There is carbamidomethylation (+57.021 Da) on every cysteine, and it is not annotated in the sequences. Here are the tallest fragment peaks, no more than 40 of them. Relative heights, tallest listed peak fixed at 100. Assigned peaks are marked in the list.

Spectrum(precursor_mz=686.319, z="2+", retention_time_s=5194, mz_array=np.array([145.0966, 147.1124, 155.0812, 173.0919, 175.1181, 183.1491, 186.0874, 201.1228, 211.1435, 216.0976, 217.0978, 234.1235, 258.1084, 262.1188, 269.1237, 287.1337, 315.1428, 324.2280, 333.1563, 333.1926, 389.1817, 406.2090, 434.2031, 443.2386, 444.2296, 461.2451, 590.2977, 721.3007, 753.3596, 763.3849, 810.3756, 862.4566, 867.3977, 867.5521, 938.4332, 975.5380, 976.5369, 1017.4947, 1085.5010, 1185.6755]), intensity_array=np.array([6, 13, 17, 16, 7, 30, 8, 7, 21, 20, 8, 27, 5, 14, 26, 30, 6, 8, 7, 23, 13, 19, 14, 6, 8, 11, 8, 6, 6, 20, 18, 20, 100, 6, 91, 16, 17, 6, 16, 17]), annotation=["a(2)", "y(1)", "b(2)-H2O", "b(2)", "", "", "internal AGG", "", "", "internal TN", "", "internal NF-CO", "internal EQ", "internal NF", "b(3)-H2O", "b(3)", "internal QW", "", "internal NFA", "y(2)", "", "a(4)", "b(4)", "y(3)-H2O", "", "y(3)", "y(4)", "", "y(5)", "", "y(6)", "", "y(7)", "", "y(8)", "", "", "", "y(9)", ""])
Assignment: ATNFAGGYEQWK
Reliability: 0.99
Modifications: none | Chemical formula: C63H86N16O19 | Calculated mass: 1370.6255 Da | Share of listed intensity explained: 71% | Bond coverage: 10 of 11 | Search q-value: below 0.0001 | Order not shown by the fragments: A1-T2

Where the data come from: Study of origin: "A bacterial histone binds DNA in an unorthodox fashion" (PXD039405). Peptides were generated by digestion with trypsin. Fragmentation method: HCD.